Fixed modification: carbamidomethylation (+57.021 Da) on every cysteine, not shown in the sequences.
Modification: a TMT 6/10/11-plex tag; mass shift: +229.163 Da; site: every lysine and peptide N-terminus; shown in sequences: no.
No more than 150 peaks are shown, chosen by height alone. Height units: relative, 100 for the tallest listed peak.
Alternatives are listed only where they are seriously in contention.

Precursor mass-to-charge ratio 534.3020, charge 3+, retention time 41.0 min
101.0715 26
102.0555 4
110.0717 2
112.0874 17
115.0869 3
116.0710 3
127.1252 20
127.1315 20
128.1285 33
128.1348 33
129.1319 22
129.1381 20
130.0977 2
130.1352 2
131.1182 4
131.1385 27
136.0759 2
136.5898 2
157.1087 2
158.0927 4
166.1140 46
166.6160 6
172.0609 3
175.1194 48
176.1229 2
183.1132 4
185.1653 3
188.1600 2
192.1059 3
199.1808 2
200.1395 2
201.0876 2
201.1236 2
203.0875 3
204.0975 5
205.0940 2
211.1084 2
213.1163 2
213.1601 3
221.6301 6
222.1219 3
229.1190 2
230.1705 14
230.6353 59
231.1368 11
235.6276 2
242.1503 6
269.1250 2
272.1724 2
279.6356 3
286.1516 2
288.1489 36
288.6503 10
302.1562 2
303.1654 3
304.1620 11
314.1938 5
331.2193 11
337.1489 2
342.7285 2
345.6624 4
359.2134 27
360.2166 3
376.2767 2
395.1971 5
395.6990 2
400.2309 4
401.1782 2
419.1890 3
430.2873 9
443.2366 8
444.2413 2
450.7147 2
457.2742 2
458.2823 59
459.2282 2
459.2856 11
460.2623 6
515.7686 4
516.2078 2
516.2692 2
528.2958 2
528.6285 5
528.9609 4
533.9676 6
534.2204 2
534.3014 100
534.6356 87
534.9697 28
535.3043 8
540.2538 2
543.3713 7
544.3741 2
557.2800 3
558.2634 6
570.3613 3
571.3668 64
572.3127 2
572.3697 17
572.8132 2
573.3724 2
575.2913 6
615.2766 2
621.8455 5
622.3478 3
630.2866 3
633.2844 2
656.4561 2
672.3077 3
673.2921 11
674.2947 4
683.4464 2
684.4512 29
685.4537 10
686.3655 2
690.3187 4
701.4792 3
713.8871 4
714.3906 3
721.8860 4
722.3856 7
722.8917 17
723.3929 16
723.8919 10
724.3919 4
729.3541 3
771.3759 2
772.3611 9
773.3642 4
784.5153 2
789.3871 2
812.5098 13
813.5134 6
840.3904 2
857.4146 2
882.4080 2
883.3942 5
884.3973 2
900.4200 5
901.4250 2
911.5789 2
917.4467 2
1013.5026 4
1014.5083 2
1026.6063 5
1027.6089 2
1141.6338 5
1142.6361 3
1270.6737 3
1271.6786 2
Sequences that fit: {"EVILQVDDERR": "99%"}
Theoretical neutral mass: 1599.8783 Da
Mass error: +3.6 ppm
Explained intensity: 86%
Bonds covered: 10 of 10
From protein: Myosin-9 (MYH9, A0A669EBV6)
Position in protein: 1857-1867
Organism: Oreochromis niloticus
Observed mass: 1599.884 Da
Fragment assignments:
mz,ion
175.1194,y1
331.2193,y2
166.1140,y2++
460.2623,y3
230.6353,y3++
575.2913,y4
288.1489,y4++
690.3187,y5
345.6624,y5++
789.3871,y6
395.1971,y6++
917.4467,y7
459.2282,y7++
515.7686,y8++
572.3127,y9++
621.8455,y10++
359.2134,b1
458.2823,b2
571.3668,b3
684.4512,b4
812.5098,b5
911.5789,b6
1026.6063,b7
1141.6338,b8
1270.6737,b9
713.8871,b10++
157.1087,y1-H2O
158.0927,y1-NH3
314.1938,y2-NH3
443.2366,y3-NH3
221.6301,y3-H2O++
222.1219,y3-NH3++
557.2800,y4-H2O
558.2634,y4-NH3
279.6356,y4-NH3++
672.3077,y5-H2O
673.2921,y5-NH3
337.1489,y5-NH3++
771.3759,y6-H2O
772.3611,y6-NH3
900.4200,y7-NH3
450.7147,y7-NH3++
1013.5026,y8-NH3
430.2873,a2
543.3713,a3
656.4561,a4
784.5153,a5
528.2958,precursor-H2O+++
528.6285,precursor-NH3+++
534.3014,precursor+++
185.1653,VI-CO internal
213.1601,VI internal
242.1503,LQ internal
286.1516,ER internal
401.1782,DER internal
516.2078,DDER internal
101.0715,imm(Q)
102.0555,imm(E)
112.0874,imm(R-NH3)
230.1705,tag ion
127.1252,tag reporter
127.1315,tag reporter
128.1285,tag reporter
128.1348,tag reporter
129.1319,tag reporter
129.1381,tag reporter
130.1352,tag reporter
131.1385,tag reporter
166.6160,y2++ isotope
176.1229,y1 isotope
231.1368,y3++ isotope
288.6503,y4++ isotope
360.2166,b1 isotope
395.6990,y6++ isotope
444.2413,y3-NH3 isotope
459.2856,b2 isotope
516.2692,y8++ isotope
528.9609,precursor-NH3+++ isotope
534.6356,precursor+++ isotope
534.9697,precursor+++ 2nd isotope
535.3043,precursor+++ 3rd isotope
544.3741,a3 isotope
572.3697,b3 isotope
572.8132,y9++ isotope
573.3724,b3 2nd isotope
622.3478,y10++ isotope
674.2947,y5-NH3 isotope
685.4537,b4 isotope
714.3906,b10++ isotope
773.3642,y6-NH3 isotope
813.5134,b5 isotope
901.4250,y7-NH3 isotope
1014.5083,y8-NH3 isotope
1027.6089,b7 isotope
1142.6361,b8 isotope
1271.6786,b9 isotope

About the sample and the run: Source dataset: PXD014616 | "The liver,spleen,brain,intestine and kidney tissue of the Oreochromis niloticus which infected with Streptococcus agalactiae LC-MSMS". The sample material stems from Oreochromis niloticus niloticus. The sample: fraction: 5. Proteolytic enzyme: trypsin. Mass spectrometer: Q Exactive. Fragmentation method: HCD.